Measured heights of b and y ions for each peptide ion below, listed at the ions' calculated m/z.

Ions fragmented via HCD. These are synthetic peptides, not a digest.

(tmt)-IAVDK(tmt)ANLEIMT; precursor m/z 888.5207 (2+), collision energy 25
m/z 251.106 intensiteit 20 "y(2)"
m/z 343.254 intensiteit 80 "b(1)"
m/z 414.291 intensiteit 40 "b(2)"
m/z 513.360 intensiteit 50 "b(3)"
m/z 528.845 intensiteit 20 "b(6)^2"
m/z 585.866 intensiteit 70 "b(7)^2"
m/z 628.387 intensiteit 150 "b(4)"
m/z 642.408 intensiteit 160 "b(8)^2"
m/z 706.929 intensiteit 629 "b(9)^2"
m/z 763.471 intensiteit 979 "b(10)^2"
m/z 828.992 intensiteit 999 "b(11)^2"
m/z 1056.682 intensiteit 10 "b(6)"
m/z 1148.655 intensiteit 90 "y(8)"
m/z 1263.682 intensiteit 20 "y(9)"
m/z 1283.809 intensiteit 10 "b(8)"
m/z 1362.750 intensiteit 10 "y(10)"
m/z 1433.787 intensiteit 50 "y(11)"

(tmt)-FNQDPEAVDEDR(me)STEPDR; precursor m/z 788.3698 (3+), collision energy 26
m/z 175.119 intensiteit 280 "y(1)"
m/z 377.239 intensiteit 30 "b(1)"
m/z 387.199 intensiteit 220 "y(3)"
m/z 437.723 intensiteit 240 "y(7)^2"
m/z 495.236 intensiteit 90 "y(8)^2"
m/z 516.241 intensiteit 30 "y(4)"
m/z 559.757 intensiteit 250 "y(9)^2"
m/z 617.289 intensiteit 30 "y(5)"
m/z 702.323 intensiteit 90 "y(12)^2"
m/z 704.321 intensiteit 20 "y(6)"
m/z 734.367 intensiteit 569 "b(4)"
m/z 815.371 intensiteit 999 "y(14)^2"
m/z 924.434 intensiteit 10 "b(14)^2"
m/z 960.462 intensiteit 40 "b(6)"
m/z 988.955 intensiteit 240 "b(15)^2"
m/z 989.465 intensiteit 260 "y(8)"
m/z 993.935 intensiteit 30 "y(17)^2"
m/z 1031.500 intensiteit 20 "b(7)"
m/z 1094.995 intensiteit 230 "b(17)^2"
m/z 1245.595 intensiteit 60 "b(9)"
m/z 1374.637 intensiteit 20 "b(10)"
m/z 1489.664 intensiteit 40 "b(11)"

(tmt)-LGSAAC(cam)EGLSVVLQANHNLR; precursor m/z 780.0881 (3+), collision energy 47
m/z 175.119 intensiteit 370 "y(1)"
m/z 288.203 intensiteit 100 "y(2)"
m/z 343.254 intensiteit 280 "b(1)"
m/z 400.276 intensiteit 140 "b(2)"
m/z 402.246 intensiteit 110 "y(3)"
m/z 487.308 intensiteit 440 "b(3)"
m/z 539.305 intensiteit 140 "y(4)"
m/z 558.345 intensiteit 949 "b(4)"
m/z 629.382 intensiteit 999 "b(5)"
m/z 653.348 intensiteit 120 "y(5)"
m/z 724.385 intensiteit 240 "y(6)"
m/z 789.413 intensiteit 330 "b(6)"
m/z 852.443 intensiteit 170 "y(7)"
m/z 918.455 intensiteit 190 "b(7)"
m/z 965.528 intensiteit 190 "y(8)"
m/z 975.477 intensiteit 509 "b(8)"
m/z 1064.596 intensiteit 130 "y(9)"
m/z 1088.561 intensiteit 50 "b(9)"
m/z 1175.593 intensiteit 40 "b(10)"
m/z 1250.696 intensiteit 60 "y(11)"

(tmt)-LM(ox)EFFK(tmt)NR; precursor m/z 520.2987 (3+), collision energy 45
m/z 175.119 intensiteit 999 "y(1)"
m/z 289.162 intensiteit 100 "y(2)"
m/z 323.714 intensiteit 40 "y(3)^2"
m/z 343.254 intensiteit 679 "b(1)"
m/z 397.248 intensiteit 70 "y(4)^2"
m/z 470.782 intensiteit 290 "y(5)^2"
m/z 490.290 intensiteit 100 "b(2)"
m/z 535.303 intensiteit 170 "y(6)^2"
m/z 619.332 intensiteit 150 "b(3)"
m/z 646.420 intensiteit 50 "y(3)"
m/z 766.401 intensiteit 60 "b(4)"
m/z 793.488 intensiteit 50 "y(4)"
m/z 940.557 intensiteit 80 "y(5)"
m/z 1069.599 intensiteit 90 "y(6)"

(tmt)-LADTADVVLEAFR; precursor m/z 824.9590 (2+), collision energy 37
m/z 175.119 intensiteit 534 "y(1)"
m/z 322.187 intensiteit 68 "y(2)"
m/z 343.254 intensiteit 611 "b(1)"
m/z 393.224 intensiteit 553 "y(3)"
m/z 414.291 intensiteit 291 "b(2)"
m/z 522.267 intensiteit 68 "y(4)"
m/z 529.318 intensiteit 970 "b(3)"
m/z 618.317 intensiteit 39 "y(11)^2"
m/z 630.366 intensiteit 145 "b(4)"
m/z 635.351 intensiteit 87 "y(5)"
m/z 701.403 intensiteit 116 "b(5)"
m/z 734.420 intensiteit 78 "y(6)"
m/z 816.430 intensiteit 999 "b(6)"
m/z 833.488 intensiteit 805 "y(7)"
m/z 915.498 intensiteit 495 "b(7)"
m/z 948.515 intensiteit 97 "y(8)"
m/z 1014.567 intensiteit 359 "b(8)"
m/z 1019.552 intensiteit 116 "y(9)"
m/z 1120.600 intensiteit 562 "y(10)"
m/z 1127.651 intensiteit 87 "b(9)"
m/z 1235.627 intensiteit 126 "y(11)"
m/z 1256.694 intensiteit 116 "b(10)"
m/z 1306.664 intensiteit 291 "y(12)"
m/z 1327.731 intensiteit 58 "b(11)"